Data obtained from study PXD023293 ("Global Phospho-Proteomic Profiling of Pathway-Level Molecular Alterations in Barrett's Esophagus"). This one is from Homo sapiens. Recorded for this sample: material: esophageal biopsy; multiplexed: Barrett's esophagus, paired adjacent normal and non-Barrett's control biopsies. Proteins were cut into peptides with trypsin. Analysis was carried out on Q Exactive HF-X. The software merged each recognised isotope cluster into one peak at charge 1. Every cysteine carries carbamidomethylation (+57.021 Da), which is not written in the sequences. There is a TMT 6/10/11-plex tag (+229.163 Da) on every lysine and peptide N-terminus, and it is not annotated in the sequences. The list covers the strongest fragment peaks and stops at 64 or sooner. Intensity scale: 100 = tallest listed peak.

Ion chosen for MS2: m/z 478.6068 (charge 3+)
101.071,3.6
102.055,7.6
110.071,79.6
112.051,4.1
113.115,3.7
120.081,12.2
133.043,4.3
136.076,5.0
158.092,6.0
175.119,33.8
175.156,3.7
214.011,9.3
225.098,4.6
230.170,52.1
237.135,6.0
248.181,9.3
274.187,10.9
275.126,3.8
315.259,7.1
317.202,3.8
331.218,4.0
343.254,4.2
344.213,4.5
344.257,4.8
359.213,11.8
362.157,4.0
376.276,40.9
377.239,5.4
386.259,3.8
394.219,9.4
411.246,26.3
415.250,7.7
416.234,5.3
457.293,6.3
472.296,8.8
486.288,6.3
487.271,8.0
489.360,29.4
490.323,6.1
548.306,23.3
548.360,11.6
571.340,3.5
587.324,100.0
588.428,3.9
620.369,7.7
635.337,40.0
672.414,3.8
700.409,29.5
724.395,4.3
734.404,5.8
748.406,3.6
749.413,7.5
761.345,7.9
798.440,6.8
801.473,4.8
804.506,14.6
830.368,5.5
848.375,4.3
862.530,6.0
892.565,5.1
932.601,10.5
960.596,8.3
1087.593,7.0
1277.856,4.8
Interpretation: ELDLVSHHVR, 0.99
Chemical formula: C60[13C]4H105N18[15N]O18
Calculated mass: 1432.7990 Da
Error: -0.3 ppm
Bond coverage: 9 of 9
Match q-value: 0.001
Measured neutral mass: 1432.799 Da
Residues whose order the peaks leave open: none
Explained peaks: E immonium (102.055) | H immonium (110.071) | y1-NH3 (158.092) | y1 (175.119) | SH internal (225.098) | tag ion (230.170) | HV internal (237.135) | y2 (274.187) | HH internal (275.126) | a1 (331.218) | b1 (359.213) | SHH internal (362.157) | y3-NH3 (394.219) | y3 (411.246) | b2 (472.296) | y4 (548.306) | b3 (587.324) | y5 (635.337) | a4 (672.414) | b4 (700.409) | y6 (734.404)